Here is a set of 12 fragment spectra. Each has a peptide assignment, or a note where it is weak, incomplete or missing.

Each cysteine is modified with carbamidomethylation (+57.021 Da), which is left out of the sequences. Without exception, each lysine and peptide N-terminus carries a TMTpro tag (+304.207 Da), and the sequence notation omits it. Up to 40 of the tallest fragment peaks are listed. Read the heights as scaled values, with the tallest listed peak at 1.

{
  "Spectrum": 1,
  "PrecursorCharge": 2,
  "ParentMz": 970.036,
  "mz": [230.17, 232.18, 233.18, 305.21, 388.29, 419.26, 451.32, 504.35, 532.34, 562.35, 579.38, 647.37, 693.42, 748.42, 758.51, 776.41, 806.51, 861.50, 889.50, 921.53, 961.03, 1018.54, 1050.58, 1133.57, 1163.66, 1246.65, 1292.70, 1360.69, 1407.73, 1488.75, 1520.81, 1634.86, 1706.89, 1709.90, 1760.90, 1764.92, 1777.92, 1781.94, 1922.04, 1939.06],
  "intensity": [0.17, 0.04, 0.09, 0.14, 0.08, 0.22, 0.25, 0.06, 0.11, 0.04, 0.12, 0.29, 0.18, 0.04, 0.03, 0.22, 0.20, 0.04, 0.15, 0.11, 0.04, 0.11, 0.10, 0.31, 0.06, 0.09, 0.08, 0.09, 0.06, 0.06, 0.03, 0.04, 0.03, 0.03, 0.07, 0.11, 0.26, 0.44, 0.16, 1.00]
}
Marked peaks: {"y1 +K": 451.32, "y2 +Q": 579.38, "y3 +N": 693.42, "y4 +L": 806.51, "y5 +D": 921.53, "y6 +E": 1050.58, "y7 +I": 1163.66, "y8 +E": 1292.70, "y9 +N[+0.9840]": 1407.73, "y10 +I": 1520.81, "b1 +N": 419.26, "b2 +I": 532.34, "b3 +N[+0.9840]": 647.37, "b4 +E": 776.41, "b5 +I": 889.50, "b6 +E": 1018.54, "b7 +D": 1133.57, "b8 +L": 1246.65, "b9 +N": 1360.69, "b10 +Q": 1488.75, "y2-NH3": 562.35, "a2": 504.35, "a4": 748.42, "a5": 861.50, "parent-H2O^2+": 961.03, "parent": 1939.06, "intact tag": 305.21}
Likeliest peptide: NIN[+0.9840]EIEDLNQK
Confidence in the match: confident
Formula: C71[13C]14H141N17[15N]4O29 | Source protein: Troponin I, cardiac muscle (TNNI3, A0A9F2WJI2)

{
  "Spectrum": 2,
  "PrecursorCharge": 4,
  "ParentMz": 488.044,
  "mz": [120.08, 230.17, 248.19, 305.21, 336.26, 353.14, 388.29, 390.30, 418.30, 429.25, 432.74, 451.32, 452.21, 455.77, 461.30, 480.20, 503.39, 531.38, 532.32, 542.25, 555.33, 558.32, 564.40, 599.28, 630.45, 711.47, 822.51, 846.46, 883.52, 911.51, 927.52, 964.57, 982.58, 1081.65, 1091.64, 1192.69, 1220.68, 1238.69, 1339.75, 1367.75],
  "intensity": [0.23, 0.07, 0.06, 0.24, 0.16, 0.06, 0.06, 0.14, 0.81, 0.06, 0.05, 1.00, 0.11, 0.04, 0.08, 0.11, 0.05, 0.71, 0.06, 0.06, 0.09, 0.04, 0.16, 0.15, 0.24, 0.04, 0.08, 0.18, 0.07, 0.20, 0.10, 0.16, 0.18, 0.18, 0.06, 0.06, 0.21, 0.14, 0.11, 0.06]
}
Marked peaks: {"y1 +K": 451.32, "y2 +I": 564.40, "y3 +F": 711.47, "b1 +L": 418.30, "b2 +I": 531.38, "b3 +V": 630.45, "b6 +E[+23.9581]GA": 911.51, "b9 +VVE": 1238.69, "y4-H2O": 822.51, "b8-H2O": 1091.64, "b9-H2O": 1220.68, "b10-H2O": 1367.75, "a1": 390.30, "a2": 503.39, "a6": 883.52, "imm(F)": 120.08, "intact tag": 305.21}
Likeliest peptide: LIVEGAVVEFIK, carrying an aluminium ion in place of three protons (+23.958 Da) at an undetermined site
Confidence in the match: probable
Source protein: Titin (TTN, A0A9F5I8Y1)

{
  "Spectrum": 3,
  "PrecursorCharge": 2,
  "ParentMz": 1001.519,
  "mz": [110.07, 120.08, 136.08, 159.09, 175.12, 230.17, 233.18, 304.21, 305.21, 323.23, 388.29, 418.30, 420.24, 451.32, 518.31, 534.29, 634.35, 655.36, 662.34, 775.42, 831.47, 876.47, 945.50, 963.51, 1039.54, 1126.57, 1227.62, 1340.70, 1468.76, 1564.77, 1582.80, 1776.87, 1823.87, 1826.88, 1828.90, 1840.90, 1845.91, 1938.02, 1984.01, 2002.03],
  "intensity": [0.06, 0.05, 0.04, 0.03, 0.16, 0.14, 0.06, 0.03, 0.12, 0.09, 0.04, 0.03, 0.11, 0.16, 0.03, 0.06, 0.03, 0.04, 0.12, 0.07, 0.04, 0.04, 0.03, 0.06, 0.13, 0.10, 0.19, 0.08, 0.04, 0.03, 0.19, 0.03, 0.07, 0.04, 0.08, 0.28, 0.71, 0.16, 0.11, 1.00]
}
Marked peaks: {"y1 +R": 175.12, "y5": 655.36, "y8 +PTW": 1039.54, "y9 +S": 1126.57, "y10 +T": 1227.62, "y11 +I": 1340.70, "y12 +Q": 1468.76, "y13 +N": 1582.80, "b1 +N[+0.9840]": 420.24, "b2 +N": 534.29, "b3 +Q": 662.34, "b4 +I": 775.42, "b5 +T": 876.47, "b6 +S": 963.51, "b6-H2O": 945.50, "b11-NH3": 1564.77, "a3": 634.35, "parent": 2002.03, "imm(F)": 120.08, "imm(W)": 159.09, "intact tag": 305.21}
Likeliest peptide: N[+0.9840]NQITSPTWSFVFR
Confidence in the match: confident
Formula: C86[13C]7H137N21[15N]2O26 | Source protein: Amine oxidase (LOC103048487, A0A9F2R8Q7)

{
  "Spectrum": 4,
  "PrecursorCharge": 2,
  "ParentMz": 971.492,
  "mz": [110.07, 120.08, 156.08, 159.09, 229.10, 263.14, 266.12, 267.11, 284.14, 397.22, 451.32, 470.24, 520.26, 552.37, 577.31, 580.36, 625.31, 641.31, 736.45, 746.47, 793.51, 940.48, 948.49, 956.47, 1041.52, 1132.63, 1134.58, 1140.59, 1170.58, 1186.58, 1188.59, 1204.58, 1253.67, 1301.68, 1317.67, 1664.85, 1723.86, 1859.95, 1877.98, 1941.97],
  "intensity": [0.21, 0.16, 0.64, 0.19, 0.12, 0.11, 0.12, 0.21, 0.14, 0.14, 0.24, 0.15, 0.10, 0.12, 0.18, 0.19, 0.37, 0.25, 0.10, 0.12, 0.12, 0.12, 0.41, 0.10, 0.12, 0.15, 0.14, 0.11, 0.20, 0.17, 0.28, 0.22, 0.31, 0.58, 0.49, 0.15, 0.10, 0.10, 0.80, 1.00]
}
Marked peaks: {"y1 +H": 156.08, "y2 +Q": 284.14, "y3 +L": 397.22, "y5 +PM[+15.9949]": 641.31, "b5": 940.48, "b6 +T": 1041.52, "b7 +F": 1188.59, "b8 +L": 1301.68, "y2-H2O": 266.12, "y2-NH3": 267.11, "y5-CH4SO": 577.31, "b7-H2O": 1170.58, "parent": 1941.97, "imm(H)": 110.07, "imm(F)": 120.08}
Likeliest peptide: MLDFETFLPM[+15.9949]LQH
Confidence in the match: likely
Also possible: M[+15.9949]LDFETFLPMLQH (unlikely); MLDFETFLP[+15.9949]MLQH (unlikely)
Source protein: Calglandulin (MYL4, A0A9F2NPL7)

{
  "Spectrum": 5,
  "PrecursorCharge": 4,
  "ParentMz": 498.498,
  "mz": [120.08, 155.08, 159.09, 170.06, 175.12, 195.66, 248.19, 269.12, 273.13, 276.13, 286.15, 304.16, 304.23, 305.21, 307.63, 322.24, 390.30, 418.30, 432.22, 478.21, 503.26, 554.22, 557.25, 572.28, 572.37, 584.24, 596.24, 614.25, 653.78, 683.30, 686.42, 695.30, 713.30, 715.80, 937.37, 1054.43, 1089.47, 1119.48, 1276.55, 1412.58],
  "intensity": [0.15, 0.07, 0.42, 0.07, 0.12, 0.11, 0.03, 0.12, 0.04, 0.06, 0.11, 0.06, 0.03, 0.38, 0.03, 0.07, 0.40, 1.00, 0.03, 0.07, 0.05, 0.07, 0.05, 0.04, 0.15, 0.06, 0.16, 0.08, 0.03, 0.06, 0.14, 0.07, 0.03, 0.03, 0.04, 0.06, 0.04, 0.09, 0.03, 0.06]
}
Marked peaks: no assignments
Likeliest peptide: none found

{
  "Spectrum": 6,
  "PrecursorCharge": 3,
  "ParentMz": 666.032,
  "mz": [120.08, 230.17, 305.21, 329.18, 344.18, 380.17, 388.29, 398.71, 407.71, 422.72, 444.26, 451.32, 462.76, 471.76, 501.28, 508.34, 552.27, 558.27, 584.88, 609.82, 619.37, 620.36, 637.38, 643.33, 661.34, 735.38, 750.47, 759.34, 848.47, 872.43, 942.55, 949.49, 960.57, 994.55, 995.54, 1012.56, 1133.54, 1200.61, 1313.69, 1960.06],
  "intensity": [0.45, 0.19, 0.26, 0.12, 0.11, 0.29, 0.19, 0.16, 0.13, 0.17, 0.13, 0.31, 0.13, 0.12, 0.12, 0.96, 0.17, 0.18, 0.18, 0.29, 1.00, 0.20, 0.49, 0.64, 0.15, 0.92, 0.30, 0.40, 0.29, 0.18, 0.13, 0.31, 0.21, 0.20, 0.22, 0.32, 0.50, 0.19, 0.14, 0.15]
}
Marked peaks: no assignments
Likeliest peptide: no confident match

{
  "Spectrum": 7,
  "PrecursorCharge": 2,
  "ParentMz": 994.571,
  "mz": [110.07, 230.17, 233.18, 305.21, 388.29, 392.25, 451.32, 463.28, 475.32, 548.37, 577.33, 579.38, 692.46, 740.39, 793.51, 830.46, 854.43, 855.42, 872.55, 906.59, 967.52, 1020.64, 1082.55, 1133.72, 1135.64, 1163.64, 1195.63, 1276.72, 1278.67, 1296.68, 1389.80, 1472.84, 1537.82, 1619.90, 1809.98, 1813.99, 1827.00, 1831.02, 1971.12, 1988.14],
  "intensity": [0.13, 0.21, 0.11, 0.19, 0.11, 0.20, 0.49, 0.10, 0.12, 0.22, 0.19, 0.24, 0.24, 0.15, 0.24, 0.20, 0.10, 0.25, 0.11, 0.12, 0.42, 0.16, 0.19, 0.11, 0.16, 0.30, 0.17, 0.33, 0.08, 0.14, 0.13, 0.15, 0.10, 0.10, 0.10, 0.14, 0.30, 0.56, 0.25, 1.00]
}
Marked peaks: {"y1 +K": 451.32, "y2 +Q": 579.38, "y3 +L": 692.46, "y4 +T": 793.51, "y5 +L": 906.59, "y6 +N": 1020.64, "y7 +L": 1133.72, "b1 +S": 392.25, "b2 +A": 463.28, "b3 +N": 577.33, "b4 +Y": 740.39, "b5 +N[+0.9840]": 855.42, "b7 +LN": 1082.55, "b8 +L": 1195.63, "b9 +T": 1296.68, "b11 +LQ": 1537.82, "b9-H2O": 1278.67, "parent": 1988.14, "intact tag": 305.21}
Likeliest peptide: SANYN[+0.9840]LNLTLQK
Confidence in the match: probable
Also possible: SANYNLN[+0.9840]LTLQK (unlikely)
Formula: C76[13C]14H148N18[15N]4O27 | Source protein: LIM domain-binding protein 3-like isoform X1 (LOC103060090, A0A9F5MYT2)

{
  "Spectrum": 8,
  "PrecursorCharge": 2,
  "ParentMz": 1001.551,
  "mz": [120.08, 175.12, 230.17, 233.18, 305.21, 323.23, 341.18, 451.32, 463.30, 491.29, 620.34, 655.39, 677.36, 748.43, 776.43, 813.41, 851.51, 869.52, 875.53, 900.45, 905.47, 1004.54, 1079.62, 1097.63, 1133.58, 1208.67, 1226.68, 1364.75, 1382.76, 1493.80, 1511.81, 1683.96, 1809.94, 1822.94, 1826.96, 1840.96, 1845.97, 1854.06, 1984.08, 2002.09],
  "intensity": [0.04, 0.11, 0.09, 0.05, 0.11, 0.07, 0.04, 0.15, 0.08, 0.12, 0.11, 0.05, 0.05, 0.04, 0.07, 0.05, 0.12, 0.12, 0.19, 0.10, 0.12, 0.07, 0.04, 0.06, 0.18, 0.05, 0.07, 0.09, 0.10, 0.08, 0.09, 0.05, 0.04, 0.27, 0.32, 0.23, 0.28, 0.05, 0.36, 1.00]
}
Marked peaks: {"y1 +R": 175.12, "y8": 869.52, "y10 +VE": 1097.63, "y11 +E": 1226.68, "y13 +GV": 1382.76, "y14 +E": 1511.81, "b1 +W": 491.29, "b2 +E": 620.34, "b3 +G": 677.36, "b4 +V": 776.43, "b5 +E": 905.47, "b6 +V": 1004.54, "b7 +E": 1133.58, "y10-H2O": 1079.62, "y11-H2O": 1208.67, "y13-H2O": 1364.75, "y14-H2O": 1493.80, "a1": 463.30, "a4": 748.43, "parent": 2002.09, "internal P[+15.9949]VQ": 341.18, "intact tag": 305.21}
Likeliest peptide: WEGVEVEP[+15.9949]VQLAVAR
Confidence in the match: possible

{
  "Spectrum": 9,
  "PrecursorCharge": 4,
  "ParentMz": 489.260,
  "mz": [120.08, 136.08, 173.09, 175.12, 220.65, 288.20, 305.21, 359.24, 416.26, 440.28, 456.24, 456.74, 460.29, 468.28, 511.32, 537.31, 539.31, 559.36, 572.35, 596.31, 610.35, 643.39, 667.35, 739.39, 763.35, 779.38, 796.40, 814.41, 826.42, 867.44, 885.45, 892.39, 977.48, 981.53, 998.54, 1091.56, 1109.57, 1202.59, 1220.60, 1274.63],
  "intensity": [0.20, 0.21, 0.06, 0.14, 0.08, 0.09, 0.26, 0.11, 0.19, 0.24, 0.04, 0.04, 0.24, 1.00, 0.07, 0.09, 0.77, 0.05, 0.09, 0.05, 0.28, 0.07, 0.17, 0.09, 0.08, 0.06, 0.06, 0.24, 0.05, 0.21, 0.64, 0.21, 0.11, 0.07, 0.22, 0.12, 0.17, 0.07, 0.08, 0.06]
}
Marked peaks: {"y1 +R": 175.12, "y2 +L": 288.20, "y3 +A": 359.24, "y4 +T": 460.29, "y5 +V": 559.36, "b1 +Y": 468.28, "b2 +A": 539.31, "b3 +A": 610.35, "b4 +E": 739.39, "b5 +E[+23.9581]": 892.39, "a1": 440.28, "a2": 511.32, "internal AT": 173.09, "imm(F)": 120.08, "imm(Y)": 136.08, "intact tag": 305.21}
Likeliest peptide: YAAEEIAFATVTALR and an aluminium ion in place of three protons (+23.958 Da), position not fixed by the fragments
Confidence in the match: probable
Source protein: Fructose-bisphosphate aldolase (ALDOA, A0A9F2MXU9)

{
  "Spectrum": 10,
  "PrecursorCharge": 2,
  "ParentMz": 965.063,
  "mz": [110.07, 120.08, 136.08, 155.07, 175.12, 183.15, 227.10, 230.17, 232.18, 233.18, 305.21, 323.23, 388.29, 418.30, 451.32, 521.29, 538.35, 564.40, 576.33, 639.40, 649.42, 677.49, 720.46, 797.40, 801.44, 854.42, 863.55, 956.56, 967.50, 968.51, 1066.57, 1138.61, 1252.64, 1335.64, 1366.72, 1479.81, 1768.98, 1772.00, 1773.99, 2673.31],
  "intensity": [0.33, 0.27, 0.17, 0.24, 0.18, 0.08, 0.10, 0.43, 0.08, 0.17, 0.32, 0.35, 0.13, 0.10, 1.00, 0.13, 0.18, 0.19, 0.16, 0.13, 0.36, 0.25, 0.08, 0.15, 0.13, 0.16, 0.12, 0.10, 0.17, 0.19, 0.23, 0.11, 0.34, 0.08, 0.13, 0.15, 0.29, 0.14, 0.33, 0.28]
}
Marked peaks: {"y1 +K": 451.32, "y2 +I": 564.40, "y3 +L": 677.49, "y5 +AD": 863.55, "y7^2+ +IV": 538.35, "b2 +SQ[+0.9840]": 521.29, "b4 +FE": 797.40, "b5 +G": 854.42, "b6 +I": 967.50, "b7 +V": 1066.57, "b9 +AD": 1252.64, "parent-NH3^2+": 956.56, "imm(F)": 120.08, "intact tag": 305.21, "b6 iso1": 968.51}
Likeliest peptide: SQ[+0.9840]FEGIVADLIK
Confidence in the match: confident
Formula: C76[13C]14H147N15[15N]4O26 | Source protein: Stress-70 protein, mitochondrial (HSPA9, A0A9F2RE77)

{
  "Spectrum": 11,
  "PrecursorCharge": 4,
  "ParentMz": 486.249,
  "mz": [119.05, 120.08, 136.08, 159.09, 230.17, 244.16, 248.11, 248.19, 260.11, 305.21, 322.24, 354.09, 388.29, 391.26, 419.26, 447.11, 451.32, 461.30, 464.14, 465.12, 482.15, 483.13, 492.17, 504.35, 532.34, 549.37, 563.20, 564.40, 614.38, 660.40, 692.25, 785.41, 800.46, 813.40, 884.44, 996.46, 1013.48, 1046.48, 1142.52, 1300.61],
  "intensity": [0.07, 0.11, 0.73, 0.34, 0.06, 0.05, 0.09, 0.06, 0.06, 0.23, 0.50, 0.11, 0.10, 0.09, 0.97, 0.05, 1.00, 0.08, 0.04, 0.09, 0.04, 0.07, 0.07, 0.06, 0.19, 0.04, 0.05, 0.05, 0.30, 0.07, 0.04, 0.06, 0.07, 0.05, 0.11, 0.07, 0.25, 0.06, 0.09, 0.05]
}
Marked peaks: {"y1 +K": 451.32, "y2 +Y": 614.38, "y3 +W": 800.46, "b1 +N": 419.26, "b2 +L": 532.34, "b3 +Q": 660.40, "b4 +E[+23.9581]": 813.40, "b5 +A": 884.44, "b6 +E": 1013.48, "b7 +E": 1142.52, "b6-NH3": 996.46, "a1": 391.26, "a2": 504.35, "a4": 785.41, "internal E[+23.9581]AE": 354.09, "internal QE[+23.9581]AE": 482.15, "internal E[+23.9581]AEE": 483.13, "imm(Y)": 136.08, "imm(W)": 159.09, "intact tag": 305.21}
Likeliest peptide: NLQEAEEWYK, carrying an aluminium ion in place of three protons (+23.958 Da) at an undetermined site
Confidence in the match: probable

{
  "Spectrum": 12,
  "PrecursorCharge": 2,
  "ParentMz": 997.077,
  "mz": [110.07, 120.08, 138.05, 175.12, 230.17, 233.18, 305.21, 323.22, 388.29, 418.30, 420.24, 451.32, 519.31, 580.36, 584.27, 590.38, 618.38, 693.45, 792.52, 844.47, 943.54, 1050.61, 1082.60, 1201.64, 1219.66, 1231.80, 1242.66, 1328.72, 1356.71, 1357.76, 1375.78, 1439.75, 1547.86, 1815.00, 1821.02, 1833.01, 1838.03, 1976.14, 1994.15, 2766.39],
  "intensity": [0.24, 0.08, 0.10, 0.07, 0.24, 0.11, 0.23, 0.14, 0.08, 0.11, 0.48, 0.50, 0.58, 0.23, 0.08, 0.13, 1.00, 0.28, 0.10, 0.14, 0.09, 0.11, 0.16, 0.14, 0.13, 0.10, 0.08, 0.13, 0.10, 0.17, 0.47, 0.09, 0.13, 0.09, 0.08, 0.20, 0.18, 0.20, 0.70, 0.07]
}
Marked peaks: no assignments
Likeliest peptide: unknown

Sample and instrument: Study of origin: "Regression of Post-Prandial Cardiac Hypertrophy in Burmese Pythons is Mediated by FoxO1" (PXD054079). The material is from Python bivittatus. The protein sample was treated with trypsin for digestion. The mass spectrometer was Q Exactive HF-X. The peak lists were processed by MaxQuant, which moves fragments of known charge to their 1+ m/z.